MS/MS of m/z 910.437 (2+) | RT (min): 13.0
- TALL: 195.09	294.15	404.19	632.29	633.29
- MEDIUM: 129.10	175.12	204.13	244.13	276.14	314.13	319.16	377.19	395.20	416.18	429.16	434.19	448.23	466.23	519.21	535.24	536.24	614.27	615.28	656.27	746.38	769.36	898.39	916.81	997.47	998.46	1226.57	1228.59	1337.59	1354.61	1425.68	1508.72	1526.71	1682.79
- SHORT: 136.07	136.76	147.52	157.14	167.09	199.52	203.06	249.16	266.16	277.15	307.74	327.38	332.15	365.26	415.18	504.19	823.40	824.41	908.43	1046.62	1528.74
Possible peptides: {"HGVTAQTQVELHDNDR": "almost certain"}
Modifications: none | Molecular formula: C74H118N26O28 | Calculated mass: 1818.8609 Da | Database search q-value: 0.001 | Observed mass: 1818.859 Da
Matched peaks:
  175.12 y1
  404.19 y3
  519.21 y4
  656.27 y5
  769.36 y6
  898.39 y7
  997.47 y8
  1226.57 y10
  1425.68 y12
  1526.71 y13
  1682.79 y15
  195.09 b2
  294.15 b3
  395.20 b4
  466.23 b5
  823.40 b8
  1337.59 y11-NH3
  276.14 b3-H2O
  377.19 b4-H2O
  448.23 b5-H2O
  167.09 a2
  266.16 a3

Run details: Protease for the digest: trypsin. The spectra were recorded with HCD fragmentation.